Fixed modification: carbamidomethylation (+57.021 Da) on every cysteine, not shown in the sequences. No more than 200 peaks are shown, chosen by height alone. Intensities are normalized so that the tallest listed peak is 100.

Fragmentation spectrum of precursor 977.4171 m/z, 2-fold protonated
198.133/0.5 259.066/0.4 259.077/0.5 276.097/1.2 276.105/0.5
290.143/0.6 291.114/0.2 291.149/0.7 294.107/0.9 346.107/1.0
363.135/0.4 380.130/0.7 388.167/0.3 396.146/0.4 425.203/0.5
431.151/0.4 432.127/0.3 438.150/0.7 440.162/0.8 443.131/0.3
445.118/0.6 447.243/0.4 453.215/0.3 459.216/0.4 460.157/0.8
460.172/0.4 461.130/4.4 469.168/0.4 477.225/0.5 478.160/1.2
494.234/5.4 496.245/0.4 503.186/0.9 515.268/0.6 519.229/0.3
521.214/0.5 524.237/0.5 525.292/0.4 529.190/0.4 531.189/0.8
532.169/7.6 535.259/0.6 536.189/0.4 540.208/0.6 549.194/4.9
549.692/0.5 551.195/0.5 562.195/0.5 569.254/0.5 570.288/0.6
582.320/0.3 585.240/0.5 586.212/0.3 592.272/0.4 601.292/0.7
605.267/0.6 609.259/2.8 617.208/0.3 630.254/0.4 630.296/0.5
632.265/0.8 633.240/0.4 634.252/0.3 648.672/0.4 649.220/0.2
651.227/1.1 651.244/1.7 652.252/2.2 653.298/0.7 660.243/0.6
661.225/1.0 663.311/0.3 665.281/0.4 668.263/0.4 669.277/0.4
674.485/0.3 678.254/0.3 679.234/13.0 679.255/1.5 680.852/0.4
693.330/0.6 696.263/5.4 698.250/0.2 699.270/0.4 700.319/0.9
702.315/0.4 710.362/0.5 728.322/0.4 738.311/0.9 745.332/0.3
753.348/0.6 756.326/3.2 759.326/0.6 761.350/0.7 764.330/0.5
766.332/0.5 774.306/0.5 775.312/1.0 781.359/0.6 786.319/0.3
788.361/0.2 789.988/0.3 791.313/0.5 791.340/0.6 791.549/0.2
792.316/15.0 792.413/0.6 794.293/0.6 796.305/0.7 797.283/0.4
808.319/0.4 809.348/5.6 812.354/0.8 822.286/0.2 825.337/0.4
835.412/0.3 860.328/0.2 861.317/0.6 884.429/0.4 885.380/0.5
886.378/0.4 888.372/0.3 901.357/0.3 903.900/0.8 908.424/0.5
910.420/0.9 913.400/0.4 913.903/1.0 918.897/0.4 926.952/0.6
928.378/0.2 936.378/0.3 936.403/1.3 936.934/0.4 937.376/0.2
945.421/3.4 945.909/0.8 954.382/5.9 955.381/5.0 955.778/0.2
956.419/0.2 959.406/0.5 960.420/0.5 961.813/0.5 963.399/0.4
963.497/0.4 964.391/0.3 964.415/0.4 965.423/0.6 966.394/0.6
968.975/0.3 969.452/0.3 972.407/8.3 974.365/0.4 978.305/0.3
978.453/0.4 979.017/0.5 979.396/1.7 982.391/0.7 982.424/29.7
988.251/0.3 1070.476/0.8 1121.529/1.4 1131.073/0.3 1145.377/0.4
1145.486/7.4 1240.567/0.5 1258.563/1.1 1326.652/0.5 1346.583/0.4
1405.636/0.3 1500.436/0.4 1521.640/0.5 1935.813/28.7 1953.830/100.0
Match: QM[Oxidation]SDAFLYPEFDGFDR
Certainty: 99%
Explained intensity: 67%
Cleavages seen: 12 of 15
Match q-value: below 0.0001
Protein match: 2,3-bisphosphoglycerate-independent phosphoglycerate mutase (gpmI, B2UMU5)
Neutral mass: 1952.820 Da
Residues whose order the peaks leave open: Q1-M2, G13-F14, D15-R16
Marked peaks:
  290.14 y2
  494.23 y4
  609.26 y5
  756.33 y6
  885.38 y7
  982.42 y8
  1145.49 y9
  1258.56 y10
  1405.64 y11
  276.10 b2
  363.14 b3
  478.16 b4
  549.19 b5
  696.26 b6
  809.35 b7
  972.41 b8
  738.31 y6-18
  964.42 y8-18
  1240.57 y10-18
  259.08 b2-17
  346.11 b3-17
  461.13 b4-17
  531.19 b5-18
  532.17 b5-17
  632.27 b6-64
  678.25 b6-18
  679.23 b6-17
  791.34 b7-18
  792.32 b7-17
  668.26 a6
  945.42 p-64^2
  1953.83 p
  886.38 y7+i

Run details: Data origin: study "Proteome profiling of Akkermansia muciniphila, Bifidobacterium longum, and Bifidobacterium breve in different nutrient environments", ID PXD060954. The sample is from Akkermansia muciniphila ATCC BAA-835. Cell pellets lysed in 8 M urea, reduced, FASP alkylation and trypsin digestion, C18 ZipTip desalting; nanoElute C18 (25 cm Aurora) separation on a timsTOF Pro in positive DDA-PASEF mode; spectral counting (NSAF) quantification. Sample details: strain: ATCC BAA-835; treatment: monoculture; medium: BHI base medium; material: cell pellet; time: 24 h. Proteolytic enzyme: trypsin. MS/MS acquired on timsTOF Pro.